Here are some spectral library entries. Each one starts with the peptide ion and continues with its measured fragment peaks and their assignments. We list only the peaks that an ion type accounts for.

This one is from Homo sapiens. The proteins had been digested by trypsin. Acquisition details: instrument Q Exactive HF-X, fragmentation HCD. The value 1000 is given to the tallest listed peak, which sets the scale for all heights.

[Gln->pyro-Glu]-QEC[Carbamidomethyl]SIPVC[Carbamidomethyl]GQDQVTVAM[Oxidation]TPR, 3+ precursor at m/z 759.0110
133.043 555 <imm(C(cam))>
175.118 88 <y1+>
241.082 443 <b2+>
272.171 198 <y2+>
346.116 163 <internal C[Carbamidomethyl]GQ>
357.159 355 <internal PVC[Carbamidomethyl]>
373.116 117 <a3+>
373.218 167 <y3+>
401.113 942 <b3+>
414.177 76 <internal PVC[Carbamidomethyl]G>
456.257 56 <y4-CH4SO+>
460.148 152 <a4+>
461.144 141 <internal C[Carbamidomethyl]GQD>
470.134 896 <b4-H2O+>
488.146 365 <b4+>
520.252 172 <y4+>
527.292 171 <y5-CH4SO+>
542.236 193 <internal PVC[Carbamidomethyl]GQ>
583.217 346 <b5-H2O+>
591.292 738 <y5+>
626.363 85 <y6-CH4SO+>
657.262 254 <internal PVC[Carbamidomethyl]GQD>
690.366 270 <y6+>
707.840 81 <y13-CH4SO++>
727.410 366 <y7-CH4SO+>
731.336 102 <y13-NH3++>
739.836 172 <y13++>
791.410 906 <y7+>
805.902 377 <y15-CH4SO++>
826.482 108 <y8-CH4SO+>
828.888 74 <y15-H2O++>
829.386 133 <y15-NH3++>
837.900 1000 <y15++>
890.475 350 <y8+>
954.531 109 <y9-CH4SO+>
1018.522 152 <y9+>
1133.562 243 <y10+>
1318.647 217 <y12+>
1414.665 70 <y13-CH4SO+>
Probability: 99%

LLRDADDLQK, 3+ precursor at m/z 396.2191
101.071 154 <imm(Q)>
112.087 78 <imm(R-NH3)>
129.102 752 <y1-H2O+>
130.086 336 <y1-NH3+>
147.113 380 <y1+>
199.180 216 <a2+>
257.160 181 <y2-H2O+>
258.144 349 <y2-NH3+>
275.168 138 <y2+>
388.255 214 <y3+>
480.741 305 <y8++>
498.303 85 <b4+>
503.281 176 <y4+>
528.278 115 <y9-H2O++>
528.773 186 <y9-NH3++>
537.282 1000 <y9++>
618.310 124 <y5+>
684.366 85 <b6+>
799.392 534 <b7+>
Probability: 99%